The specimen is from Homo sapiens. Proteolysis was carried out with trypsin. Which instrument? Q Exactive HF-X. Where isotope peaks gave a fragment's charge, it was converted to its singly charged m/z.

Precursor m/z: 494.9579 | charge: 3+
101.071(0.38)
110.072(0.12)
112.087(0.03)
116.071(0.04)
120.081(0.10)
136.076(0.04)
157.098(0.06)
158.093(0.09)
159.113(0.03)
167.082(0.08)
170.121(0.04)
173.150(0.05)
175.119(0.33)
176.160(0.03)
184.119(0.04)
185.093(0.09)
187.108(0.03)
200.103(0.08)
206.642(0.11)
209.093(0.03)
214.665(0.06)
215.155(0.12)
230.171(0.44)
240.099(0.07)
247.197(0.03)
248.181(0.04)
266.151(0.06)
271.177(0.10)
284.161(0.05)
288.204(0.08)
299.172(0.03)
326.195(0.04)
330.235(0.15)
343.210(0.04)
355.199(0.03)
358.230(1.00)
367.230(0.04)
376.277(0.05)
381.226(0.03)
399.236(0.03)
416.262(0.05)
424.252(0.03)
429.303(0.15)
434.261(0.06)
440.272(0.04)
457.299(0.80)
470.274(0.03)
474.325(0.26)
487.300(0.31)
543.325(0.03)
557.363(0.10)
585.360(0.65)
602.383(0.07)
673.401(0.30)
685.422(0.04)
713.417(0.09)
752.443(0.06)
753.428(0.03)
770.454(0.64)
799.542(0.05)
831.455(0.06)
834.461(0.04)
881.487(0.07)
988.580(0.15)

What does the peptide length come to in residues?
11 residues long.

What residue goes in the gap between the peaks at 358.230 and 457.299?
The gap equals 99.069 and corresponds to valine (V), which has a residue mass of 99.068.

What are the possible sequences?
(tmt)-QVQQPSVAQLR
Match confidence: 99%
Other possibilities: none close

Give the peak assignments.
Q immonium 101.07, R-NH3 immonium 112.09, int. PS-CO 157.10, y1-NH3 158.09, int. SV-CO 159.11, int. PS-H2O 167.08, y1 175.12, int. PS 185.09, int. SV 187.11, int. AQ 200.10, whole tag 230.17, int. PSV-H2O 266.15, y2-NH3 271.18, int. PSV 284.16, y2 288.20, int. VAQ 299.17, a1 330.24, int. PSVA 355.20, b1 358.23, y3-NH3 399.24, y3 416.26, a2 429.30, b2-NH3 440.27, b2 457.30, y4-NH3 470.27, y4 487.30, a3 557.36, b3 585.36, y6 673.40, a4 685.42, b4 713.42, y7-H2O 752.44, y7-NH3 753.43, y7 770.45, y8-NH3 881.49

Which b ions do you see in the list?
b1, b2, b3 and b4.